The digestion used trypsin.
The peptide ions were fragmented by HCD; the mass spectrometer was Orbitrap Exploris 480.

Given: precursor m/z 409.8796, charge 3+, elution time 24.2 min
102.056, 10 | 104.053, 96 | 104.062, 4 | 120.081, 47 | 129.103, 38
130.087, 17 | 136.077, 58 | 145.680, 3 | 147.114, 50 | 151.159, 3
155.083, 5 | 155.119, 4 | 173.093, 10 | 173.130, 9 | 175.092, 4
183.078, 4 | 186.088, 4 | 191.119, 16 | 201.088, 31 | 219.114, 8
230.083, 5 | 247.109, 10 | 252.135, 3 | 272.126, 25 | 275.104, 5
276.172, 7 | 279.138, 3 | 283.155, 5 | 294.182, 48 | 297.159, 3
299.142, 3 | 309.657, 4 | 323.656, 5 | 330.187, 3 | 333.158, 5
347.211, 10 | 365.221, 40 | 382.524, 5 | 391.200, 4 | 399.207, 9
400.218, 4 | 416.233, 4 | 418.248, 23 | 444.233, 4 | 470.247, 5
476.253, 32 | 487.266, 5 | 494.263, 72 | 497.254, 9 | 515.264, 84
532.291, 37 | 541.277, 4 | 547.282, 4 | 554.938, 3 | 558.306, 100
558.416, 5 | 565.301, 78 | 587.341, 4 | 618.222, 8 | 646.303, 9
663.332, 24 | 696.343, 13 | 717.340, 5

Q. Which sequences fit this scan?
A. KAFANMAEAFK - 0.99

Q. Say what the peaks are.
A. {"imm. E": 102.056, "imm. M": 104.053, "imm. F": 120.081, "y1-18": 129.103, "y1-17": 130.087, "y1": 147.114, "int. AE-28": 173.093, "int. AE-18": 183.078, "int. AN": 186.088, "int. AF-28": 191.119, "int. AE": 201.088, "int. AF": 219.114, "int. AEA": 272.126, "y2-18": 276.172, "y5^2": 283.155, "y2": 294.182, "b6-17^2": 323.656, "b3-17": 330.187, "int. FAN": 333.158, "b3": 347.211, "y3": 365.221, "b4": 418.248, "y4-18": 476.253, "y4": 494.263, "b5-17": 515.264, "b5": 532.291, "y5": 565.301, "b6-17": 646.303, "b6": 663.332, "y6": 696.343, "b7-17": 717.340}

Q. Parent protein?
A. Malate dehydrogenase (C3Y92_04735, A0A4P6HIF0, Solidesulfovibrio carbinolicus), residues 243 to 253.

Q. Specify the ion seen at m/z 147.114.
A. Peak at m/z 147.114, assigned y1: the last residue (K), charge 1+.

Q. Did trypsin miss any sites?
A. missed=1; after K1.

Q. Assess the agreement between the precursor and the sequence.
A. The computed m/z is 409.8779; the error is therefore +4.2 ppm.